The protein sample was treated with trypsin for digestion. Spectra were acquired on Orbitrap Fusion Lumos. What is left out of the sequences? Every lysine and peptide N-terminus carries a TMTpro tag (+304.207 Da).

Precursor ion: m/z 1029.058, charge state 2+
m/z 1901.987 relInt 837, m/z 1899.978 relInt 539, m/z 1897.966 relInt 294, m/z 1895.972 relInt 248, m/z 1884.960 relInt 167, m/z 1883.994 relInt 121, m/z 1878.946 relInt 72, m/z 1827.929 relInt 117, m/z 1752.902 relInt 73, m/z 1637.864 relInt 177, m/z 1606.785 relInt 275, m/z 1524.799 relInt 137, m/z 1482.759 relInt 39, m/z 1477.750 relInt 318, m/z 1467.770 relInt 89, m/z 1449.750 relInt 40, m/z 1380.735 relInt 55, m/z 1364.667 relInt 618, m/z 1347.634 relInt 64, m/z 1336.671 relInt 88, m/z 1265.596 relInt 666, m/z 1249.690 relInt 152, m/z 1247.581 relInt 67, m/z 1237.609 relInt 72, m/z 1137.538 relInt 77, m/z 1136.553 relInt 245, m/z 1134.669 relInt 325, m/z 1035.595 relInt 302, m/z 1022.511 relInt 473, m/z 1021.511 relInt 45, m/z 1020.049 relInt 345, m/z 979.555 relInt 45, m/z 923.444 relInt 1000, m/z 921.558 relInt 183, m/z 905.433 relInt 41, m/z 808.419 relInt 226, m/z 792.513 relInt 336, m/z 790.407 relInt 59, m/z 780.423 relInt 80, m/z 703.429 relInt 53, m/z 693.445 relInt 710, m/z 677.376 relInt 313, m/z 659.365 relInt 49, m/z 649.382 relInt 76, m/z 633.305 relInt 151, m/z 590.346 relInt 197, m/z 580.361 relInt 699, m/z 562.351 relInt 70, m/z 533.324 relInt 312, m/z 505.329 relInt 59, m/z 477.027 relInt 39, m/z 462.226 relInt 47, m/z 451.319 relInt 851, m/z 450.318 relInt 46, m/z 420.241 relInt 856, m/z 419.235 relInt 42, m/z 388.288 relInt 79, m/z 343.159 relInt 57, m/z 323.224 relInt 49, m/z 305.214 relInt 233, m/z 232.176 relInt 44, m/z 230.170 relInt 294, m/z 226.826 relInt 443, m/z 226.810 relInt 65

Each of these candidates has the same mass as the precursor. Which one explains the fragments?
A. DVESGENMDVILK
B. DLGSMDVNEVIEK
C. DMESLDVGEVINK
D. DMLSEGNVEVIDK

Answer: B, DLGSMDVNEVIEK. Matching b and y ions: 4 for A, 24 for B, 4 for C and 4 for D.

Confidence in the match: 99%
Peaks accounted for:
305.214	tag ion
343.159	internal-VNE
420.241	b1+
451.319	y1+
505.329	a2+
533.324	b2+
562.351	a3+
580.361	y2+
590.346	b3+
649.382	a4+
659.365	b4-H2O+
677.376	b4+
693.445	y3+
780.423	a5+
790.407	b5-H2O+
792.513	y4+
808.419	b5+
905.433	b6-H2O+
921.558	y5+
923.444	b6+
1020.049	prec-H2O++
1022.511	b7+
1035.595	y6+
1134.669	y7+
1136.553	b8+
1237.609	a9+
1247.581	b9-H2O+
1249.690	y8+
1265.596	b9+
1336.671	a10+
1347.634	b10-NH3+
1364.667	b10+
1380.735	y9+
1449.750	y10-H2O+
1467.770	y10+
1477.750	b11+
1524.799	y11+
1606.785	b12+
1637.864	y12+